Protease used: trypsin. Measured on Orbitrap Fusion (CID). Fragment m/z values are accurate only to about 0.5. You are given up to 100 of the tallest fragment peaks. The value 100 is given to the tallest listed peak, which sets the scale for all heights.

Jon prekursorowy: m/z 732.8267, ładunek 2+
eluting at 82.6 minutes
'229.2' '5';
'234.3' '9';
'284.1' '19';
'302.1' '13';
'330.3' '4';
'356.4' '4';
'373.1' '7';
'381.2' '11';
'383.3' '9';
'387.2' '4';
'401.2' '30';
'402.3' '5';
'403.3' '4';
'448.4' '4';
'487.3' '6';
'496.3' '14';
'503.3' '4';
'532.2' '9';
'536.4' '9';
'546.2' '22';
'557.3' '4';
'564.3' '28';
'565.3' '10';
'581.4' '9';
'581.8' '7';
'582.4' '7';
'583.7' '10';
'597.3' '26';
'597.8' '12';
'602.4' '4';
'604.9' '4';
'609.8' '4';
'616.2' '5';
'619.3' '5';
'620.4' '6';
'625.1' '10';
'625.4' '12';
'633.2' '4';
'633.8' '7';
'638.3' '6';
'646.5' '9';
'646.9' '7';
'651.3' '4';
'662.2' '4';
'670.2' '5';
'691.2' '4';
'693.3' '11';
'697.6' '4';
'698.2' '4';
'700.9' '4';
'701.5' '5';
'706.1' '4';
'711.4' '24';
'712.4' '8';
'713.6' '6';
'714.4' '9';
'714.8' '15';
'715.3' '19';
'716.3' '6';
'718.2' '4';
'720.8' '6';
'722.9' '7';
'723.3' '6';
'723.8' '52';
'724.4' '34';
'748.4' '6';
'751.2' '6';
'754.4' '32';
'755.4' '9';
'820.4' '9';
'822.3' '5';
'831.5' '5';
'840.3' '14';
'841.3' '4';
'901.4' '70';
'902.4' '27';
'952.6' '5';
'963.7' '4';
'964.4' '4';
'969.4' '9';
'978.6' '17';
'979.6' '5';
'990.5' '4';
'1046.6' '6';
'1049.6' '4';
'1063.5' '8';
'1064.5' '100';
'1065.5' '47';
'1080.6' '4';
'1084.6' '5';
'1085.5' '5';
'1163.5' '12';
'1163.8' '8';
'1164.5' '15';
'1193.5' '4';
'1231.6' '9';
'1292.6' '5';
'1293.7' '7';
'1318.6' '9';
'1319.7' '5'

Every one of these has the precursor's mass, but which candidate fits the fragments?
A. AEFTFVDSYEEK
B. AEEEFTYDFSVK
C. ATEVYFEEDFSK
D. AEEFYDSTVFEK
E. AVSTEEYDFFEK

Pick C, ATEVYFEEDFSK. b and y ions matched to peaks: 3 for A, 5 for B, 22 for C, 5 for D and 2 for E.

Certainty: 99%
Peak annotations: 1064.5 y8 | 901.4 y7 | 723.8 prec-18^2+ | 1065.5 y8 isotope | 754.4 y6 | 401.2 b4 | 564.3 b5 | 902.4 y7 isotope | 711.4 b6 | 546.2 b5-18 | 284.1 b3-18 | 840.3 b7 | 496.3 y4 | 302.1 b3 | 1163.5 y9 | 625.4 y5 | 693.3 b6-18 | 381.2 y3 | 565.3 b5 isotope | 536.4 a5 | 1318.6 b11 | 383.3 b4-18 | 234.3 y2 | 969.4 b8 | 1231.6 b10 | 755.4 y6 isotope | 712.4 b6 isotope | 373.1 a4 | 646.9 y10^2+ | 1319.7 b11 isotope | 1084.6 b9 | 402.3 b4 isotope | 822.3 b7-18 | 1292.6 y10 | 841.3 b7 isotope